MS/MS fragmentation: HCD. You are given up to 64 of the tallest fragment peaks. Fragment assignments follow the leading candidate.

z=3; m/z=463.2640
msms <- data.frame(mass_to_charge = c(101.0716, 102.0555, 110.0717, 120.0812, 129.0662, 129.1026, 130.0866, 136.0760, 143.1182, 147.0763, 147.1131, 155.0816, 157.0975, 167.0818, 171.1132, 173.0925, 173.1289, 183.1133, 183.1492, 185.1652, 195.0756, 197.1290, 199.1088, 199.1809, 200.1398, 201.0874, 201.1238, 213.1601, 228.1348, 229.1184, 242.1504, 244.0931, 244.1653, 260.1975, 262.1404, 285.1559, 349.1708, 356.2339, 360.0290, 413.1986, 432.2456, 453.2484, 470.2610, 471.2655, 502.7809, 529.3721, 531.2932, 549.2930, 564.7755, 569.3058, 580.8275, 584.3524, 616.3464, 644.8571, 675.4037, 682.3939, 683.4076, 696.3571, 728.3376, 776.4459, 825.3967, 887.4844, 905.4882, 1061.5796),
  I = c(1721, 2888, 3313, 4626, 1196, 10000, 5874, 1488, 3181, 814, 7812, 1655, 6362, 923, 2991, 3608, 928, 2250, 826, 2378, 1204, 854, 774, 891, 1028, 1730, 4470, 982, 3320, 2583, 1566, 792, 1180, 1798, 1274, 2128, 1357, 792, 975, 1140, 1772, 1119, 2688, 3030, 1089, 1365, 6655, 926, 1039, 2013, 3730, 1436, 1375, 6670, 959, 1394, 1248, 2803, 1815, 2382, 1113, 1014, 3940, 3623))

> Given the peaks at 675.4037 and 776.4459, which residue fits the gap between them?
Gap of 101.0422 observed, consistent with residue mass 101.0477 for threonine (T).

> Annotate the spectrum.
y1 +K	147.1131
y2 +L	260.1975
y5 +MRQ	675.4037
y6 +T	776.4459
y7 +E	905.4882
y7++	453.2484
y8++ +V	502.7809
y9 +G	1061.5796
y9++	531.2932
y10++ +V	580.8275
y11++ +A	616.3464
y12++ +G	644.8571
b2 +VG	157.0975
b3 +A	228.1348
y1-NH3	130.0866
y7-H2O	887.4844
a2	129.1026
a3	200.1398
internal-GA	129.0662
internal-AV-CO	143.1182
internal-AV	171.1132
internal-VE-CO	201.1238
internal-VE	229.1184
internal-QL	242.1504
internal-GAVG	285.1559
Q immonium	101.0716
E immonium	102.0555

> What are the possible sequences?
  VGAVGVETMRQLK | 99%